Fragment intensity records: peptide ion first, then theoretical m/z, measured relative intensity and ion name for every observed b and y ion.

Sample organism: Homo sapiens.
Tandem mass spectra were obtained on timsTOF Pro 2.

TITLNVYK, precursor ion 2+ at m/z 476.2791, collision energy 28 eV
- 310.176; 23.57 <y2>
- 316.187; 8.51 <b3>
- 409.245; 8.02 <y3>
- 543.314; 14.23 <b5>
- 636.372; 100.00 <y5>
- 642.382; 6.22 <b6>
- 850.503; 15.22 <y7>

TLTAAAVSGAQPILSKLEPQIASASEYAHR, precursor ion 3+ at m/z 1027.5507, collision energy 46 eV
- 316.187; 70.31 <b3>
- 387.224; 77.25 <b4>
- 458.261; 60.40 <b5>
- 529.298; 78.22 <b6>
- 546.278; 64.36 <y4>
- 552.775; 69.29 <y10^2+>
- 628.366; 100.00 <b7>
- 665.331; 62.35 <y12^2+>
- 675.321; 10.89 <y5>
- 715.398; 63.38 <b8>
- 729.852; 54.44 <y13^2+>
- 755.435; 68.31 <b16^2+>
- 762.353; 35.64 <y6>
- 772.420; 53.47 <b9>
- 833.390; 53.47 <y7>
- 843.457; 26.73 <b10>
- 876.499; 63.38 <b18^2+>
- 920.422; 10.89 <y8>
- 950.500; 52.49 <y17^2+>
- 971.516; 27.73 <b11>
- 991.459; 53.47 <y9>
- 1055.568; 91.11 <y19^2+>
- 1104.543; 53.47 <y10>
- 1119.598; 69.29 <y20^2+>
- 1124.631; 55.47 <b23^2+>
- 1155.116; 78.22 <y21^2+>
- 1183.627; 62.35 <y22^2+>
- 1227.143; 97.02 <y23^2+>
- 1232.602; 41.58 <y11>
- 1276.677; 67.33 <y24^2+>
- 1312.196; 52.49 <y25^2+>
- 1329.655; 49.51 <y12>
- 1433.756; 42.58 <y28^2+>
- 1458.697; 30.69 <y13>

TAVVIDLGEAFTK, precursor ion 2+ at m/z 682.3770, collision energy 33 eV
- 272.160; 63.62 <b3>
- 371.229; 31.98 <b4>
- 395.229; 43.09 <y3>
- 466.266; 18.86 <y4>
- 484.313; 20.87 <b5>
- 595.309; 26.27 <y5>
- 599.340; 22.90 <b6>
- 652.330; 31.32 <y6>
- 712.424; 15.49 <b7>
- 765.414; 38.72 <y7>
- 769.445; 15.82 <b8>
- 880.441; 100.00 <y8>
- 969.525; 19.86 <b10>
- 993.525; 57.91 <y9>
- 1092.594; 22.22 <y10>
- 1191.662; 24.24 <y11>
- 1217.641; 3.37 <b12>

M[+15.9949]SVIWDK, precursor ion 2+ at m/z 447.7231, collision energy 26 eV
- 235.075; 15.32 <b2>
- 262.140; 22.08 <y2>
- 334.143; 16.09 <b3>
- 447.227; 13.32 <b4>
- 448.219; 66.60 <y3>
- 561.303; 100.00 <y4>
- 633.307; 1.11 <b5>
- 660.372; 50.63 <y5>
- 747.404; 38.28 <y6>
- 748.333; 1.22 <b6>

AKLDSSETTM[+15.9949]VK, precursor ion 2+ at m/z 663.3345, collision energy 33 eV
- 200.139; 46.61 <b2>
- 313.223; 100.00 <b3>
- 428.250; 85.45 <b4>
- 494.264; 53.42 <y4>
- 515.282; 24.27 <b5>
- 595.312; 79.59 <y5>
- 602.314; 26.22 <b6>
- 724.355; 57.28 <y6>
- 731.357; 97.07 <b7>
- 811.387; 66.99 <y7>
- 832.405; 12.62 <b8>
- 898.419; 10.68 <y8>
- 933.452; 41.75 <b9>
- 1013.446; 66.02 <y9>
- 1080.488; 58.25 <b10>
- 1126.530; 57.28 <y10>
- 1179.556; 10.68 <b11>

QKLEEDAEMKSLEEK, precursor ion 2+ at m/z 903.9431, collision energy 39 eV
- 370.245; 41.67 <b3>
- 405.198; 44.43 <y3>
- 605.314; 50.93 <y5>
- 733.409; 31.47 <y6>
- 743.357; 84.28 <b6>
- 864.450; 100.00 <y7>
- 1064.529; 11.11 <y9>
- 1074.477; 34.25 <b9>
- 1179.556; 45.36 <y10>
- 1550.725; 47.22 <y13>

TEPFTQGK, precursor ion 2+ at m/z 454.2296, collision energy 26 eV
- 231.098; 36.67 <b2>
- 332.193; 18.52 <y3>
- 433.241; 20.00 <y4>
- 576.266; 12.96 <b5>
- 580.309; 18.88 <y5>
- 677.362; 100.00 <y6>
- 806.404; 4.07 <y7>

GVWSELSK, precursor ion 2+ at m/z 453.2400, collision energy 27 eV
- 234.145; 7.96 <y2>
- 343.176; 10.57 <b3>
- 347.229; 18.76 <y3>
- 430.208; 6.77 <b4>
- 476.271; 17.33 <y4>
- 563.304; 63.09 <y5>
- 672.335; 7.24 <b6>
- 749.383; 100.00 <y6>
- 759.367; 7.13 <b7>

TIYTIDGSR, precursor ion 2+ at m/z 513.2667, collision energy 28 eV
- 215.139; 9.14 <b2>
- 319.172; 9.01 <y3>
- 378.202; 3.84 <b3>
- 434.199; 10.20 <y4>
- 479.250; 9.14 <b4>
- 547.283; 14.04 <y5>
- 592.334; 5.69 <b5>
- 648.331; 62.11 <y6>
- 811.394; 100.00 <y7>
- 924.479; 4.24 <y8>

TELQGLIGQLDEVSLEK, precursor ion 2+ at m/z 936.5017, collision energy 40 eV
- 344.182; 48.41 <b3>
- 389.239; 61.04 <y3>
- 472.240; 51.56 <b4>
- 476.271; 51.56 <y4>
- 529.262; 52.64 <b5>
- 575.340; 28.42 <y5>
- 642.346; 100.00 <b6>
- 704.383; 82.13 <y6>
- 755.430; 41.06 <b7>
- 812.451; 68.41 <b8>
- 819.409; 44.21 <y7>
- 932.494; 74.76 <y8>
- 940.510; 25.27 <b9>
- 1053.594; 10.53 <b10>
- 1060.552; 46.31 <y9>
- 1117.573; 87.35 <y10>
- 1230.658; 48.41 <y11>
- 1297.663; 28.42 <b12>
- 1343.742; 52.64 <y12>
- 1400.763; 60.01 <y13>
- 1483.764; 49.46 <b14>

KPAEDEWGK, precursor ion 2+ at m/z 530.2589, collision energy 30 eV
- 204.134; 13.04 <y2>
- 226.155; 21.80 <b2>
- 390.214; 12.36 <y3>
- 426.235; 11.69 <b4>
- 519.256; 17.30 <y4>
- 541.262; 9.66 <b5>
- 634.283; 20.90 <y5>
- 670.304; 17.53 <b6>
- 763.326; 23.82 <y6>
- 834.363; 63.57 <y7>
- 856.384; 14.61 <b7>
- 913.405; 14.83 <b8>
- 931.416; 100.00 <y8>

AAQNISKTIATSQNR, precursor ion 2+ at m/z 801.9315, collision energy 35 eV
- 385.183; 70.65 <b4>
- 498.267; 64.01 <b5>
- 676.337; 69.34 <y6>
- 789.421; 100.00 <y7>
- 890.469; 34.67 <y8>
- 998.563; 14.66 <b10>
- 1018.564; 14.66 <y9>
- 1105.596; 45.34 <y10>
- 1314.701; 68.02 <b13>

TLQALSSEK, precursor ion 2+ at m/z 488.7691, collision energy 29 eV
- 215.139; 12.55 <b2>
- 343.198; 43.33 <b3>
- 363.187; 40.31 <y3>
- 450.219; 38.40 <y4>
- 527.319; 29.27 <b5>
- 563.304; 36.13 <y5>
- 634.341; 60.45 <y6>
- 762.399; 100.00 <y7>
- 875.483; 17.87 <y8>

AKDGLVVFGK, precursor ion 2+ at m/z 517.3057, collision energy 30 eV
- 200.139; 9.66 <b2>
- 204.134; 3.09 <y2>
- 315.166; 12.83 <b3>
- 351.203; 26.12 <y3>
- 372.188; 5.18 <b4>
- 450.271; 20.95 <y4>
- 485.272; 3.86 <b5>
- 549.340; 18.54 <y5>
- 584.340; 16.08 <b6>
- 662.424; 8.97 <y6>
- 683.409; 20.79 <b7>
- 719.445; 30.05 <y7>
- 830.477; 5.87 <b8>
- 834.472; 100.00 <y8>
- 887.499; 2.40 <b9>
- 962.567; 5.49 <y9>